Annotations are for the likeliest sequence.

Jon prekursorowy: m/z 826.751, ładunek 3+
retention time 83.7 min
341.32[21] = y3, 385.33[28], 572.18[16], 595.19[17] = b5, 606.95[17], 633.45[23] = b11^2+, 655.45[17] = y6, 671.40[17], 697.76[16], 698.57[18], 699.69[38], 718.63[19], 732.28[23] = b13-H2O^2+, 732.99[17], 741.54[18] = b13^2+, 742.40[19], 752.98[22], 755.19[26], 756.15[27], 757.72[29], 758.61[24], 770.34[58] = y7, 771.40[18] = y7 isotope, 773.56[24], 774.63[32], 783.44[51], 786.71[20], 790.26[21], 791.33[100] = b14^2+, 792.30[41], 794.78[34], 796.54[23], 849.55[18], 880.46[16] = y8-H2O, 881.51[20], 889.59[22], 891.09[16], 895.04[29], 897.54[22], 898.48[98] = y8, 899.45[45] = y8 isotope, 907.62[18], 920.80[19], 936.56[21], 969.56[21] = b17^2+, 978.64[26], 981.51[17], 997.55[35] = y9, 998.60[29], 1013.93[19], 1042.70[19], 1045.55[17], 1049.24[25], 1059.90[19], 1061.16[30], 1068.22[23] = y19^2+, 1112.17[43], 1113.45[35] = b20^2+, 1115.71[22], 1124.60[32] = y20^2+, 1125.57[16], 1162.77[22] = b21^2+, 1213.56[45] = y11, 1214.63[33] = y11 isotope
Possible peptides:
1. TEIDK[+8.0142]PSQMQVTDVQDNSISVK[+8.0142] (99%)
Calculated monoisotopic mass: 2477.2290 Da
Intensity explained: 40%
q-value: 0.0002
Protein: Fibronectin (FN1, P02751)
Residues: 1631-1652

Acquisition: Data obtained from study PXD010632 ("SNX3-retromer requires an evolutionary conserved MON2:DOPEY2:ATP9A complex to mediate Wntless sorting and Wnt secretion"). Taxonomy: Homo sapiens. Experimental condition: strain: RPE-1; material: cell lysate; extract: GFP nanotrap immunoprecipitation; silac channels: GFP (light), GFP-SNX3 (medium), GFP-SNX12 (heavy). Cleaved with trypsin. Instrument used: LTQ Orbitrap Velos. Fragmentation used: CID. Low-resolution MS/MS; allow 0.5 m/z on fragment masses.